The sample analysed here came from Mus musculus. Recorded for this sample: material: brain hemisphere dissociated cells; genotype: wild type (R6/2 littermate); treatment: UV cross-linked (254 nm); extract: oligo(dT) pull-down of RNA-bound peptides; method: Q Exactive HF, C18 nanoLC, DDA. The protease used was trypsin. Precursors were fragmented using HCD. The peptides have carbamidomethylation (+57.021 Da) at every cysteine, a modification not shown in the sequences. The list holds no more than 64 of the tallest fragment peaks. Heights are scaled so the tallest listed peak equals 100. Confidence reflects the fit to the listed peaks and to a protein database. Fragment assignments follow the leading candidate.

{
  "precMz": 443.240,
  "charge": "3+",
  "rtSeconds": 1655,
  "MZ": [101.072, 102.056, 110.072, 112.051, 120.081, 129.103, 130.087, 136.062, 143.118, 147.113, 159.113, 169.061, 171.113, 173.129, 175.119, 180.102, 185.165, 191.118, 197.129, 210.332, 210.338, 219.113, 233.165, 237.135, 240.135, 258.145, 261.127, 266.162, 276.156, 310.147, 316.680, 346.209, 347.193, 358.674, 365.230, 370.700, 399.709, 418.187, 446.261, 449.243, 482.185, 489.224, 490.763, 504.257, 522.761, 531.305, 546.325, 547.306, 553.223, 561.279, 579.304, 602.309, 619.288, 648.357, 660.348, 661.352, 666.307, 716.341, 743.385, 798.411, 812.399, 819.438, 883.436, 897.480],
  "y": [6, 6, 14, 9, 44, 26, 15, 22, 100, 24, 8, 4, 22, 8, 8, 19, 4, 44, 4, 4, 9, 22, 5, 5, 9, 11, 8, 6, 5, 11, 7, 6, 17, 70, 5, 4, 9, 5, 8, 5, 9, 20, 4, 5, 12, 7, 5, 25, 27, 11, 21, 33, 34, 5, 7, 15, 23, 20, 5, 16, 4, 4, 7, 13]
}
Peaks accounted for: 143.118 a2+, 129.103 y1-H2O+, 547.306 y10-CH4SO++, 147.113 y1+, 171.113 b2+, 579.304 y10++, 798.411 y7+, 661.352 y6+, 130.087 y1-NH3+, 110.072 imm. H, 897.480 y8+, 522.761 y9++, 258.145 y2-NH3+, 399.709 y7++, 883.436 b8+, 101.072 imm. Q, 346.209 y3+, 449.243 y8++, 546.325 y5+, 490.763 y9-CH4SO++, 819.438 b8-CH4SO+
Top candidate: AVLM[+15.9949]VHDTVAQK - 0.99
Modifications: oxidation on M4; Elemental formula: C57H98N16O18S; Theoretical neutral mass: 1326.6966 Da; Backbone bonds with an ion: 9 of 11; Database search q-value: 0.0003; Measured neutral mass: 1326.698 Da